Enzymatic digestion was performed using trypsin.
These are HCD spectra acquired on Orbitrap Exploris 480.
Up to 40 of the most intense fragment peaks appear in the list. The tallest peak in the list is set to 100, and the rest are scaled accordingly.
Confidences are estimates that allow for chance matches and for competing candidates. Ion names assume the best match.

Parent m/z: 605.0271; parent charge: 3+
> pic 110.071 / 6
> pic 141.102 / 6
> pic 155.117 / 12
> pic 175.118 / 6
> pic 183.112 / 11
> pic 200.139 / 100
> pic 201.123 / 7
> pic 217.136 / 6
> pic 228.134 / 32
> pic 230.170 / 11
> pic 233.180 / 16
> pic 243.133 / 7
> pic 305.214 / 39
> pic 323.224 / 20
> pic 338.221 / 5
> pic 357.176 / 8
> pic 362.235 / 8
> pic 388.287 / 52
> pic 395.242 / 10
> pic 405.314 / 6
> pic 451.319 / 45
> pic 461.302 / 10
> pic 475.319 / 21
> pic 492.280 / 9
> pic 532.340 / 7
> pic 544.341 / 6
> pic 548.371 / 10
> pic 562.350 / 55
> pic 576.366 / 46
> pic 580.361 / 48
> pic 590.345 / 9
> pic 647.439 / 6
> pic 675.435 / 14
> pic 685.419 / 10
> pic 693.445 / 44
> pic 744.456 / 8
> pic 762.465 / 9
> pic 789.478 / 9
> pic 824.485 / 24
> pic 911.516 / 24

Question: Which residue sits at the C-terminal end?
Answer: Lysine [K].

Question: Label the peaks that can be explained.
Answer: y1 = 451.319; y2 = 580.361; y3 = 693.445; y4 = 824.485; y5 = 911.516; b2 = 228.134; b3 = 357.176; b4 = 789.478; b4^2 = 395.242; y2-H2O = 562.350; y3-H2O = 675.435; y3-H2O^2 = 338.221; a2 = 200.139; internal-IS-H2O = 183.112; internal-IS = 201.123; internal-IE = 243.133; internal-EK[TMTpro]IS = 762.465; whole tag = 305.214

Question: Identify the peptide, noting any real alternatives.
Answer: NIEK[TMTpro]ISMLEK[TMTpro]
Conf.: very strong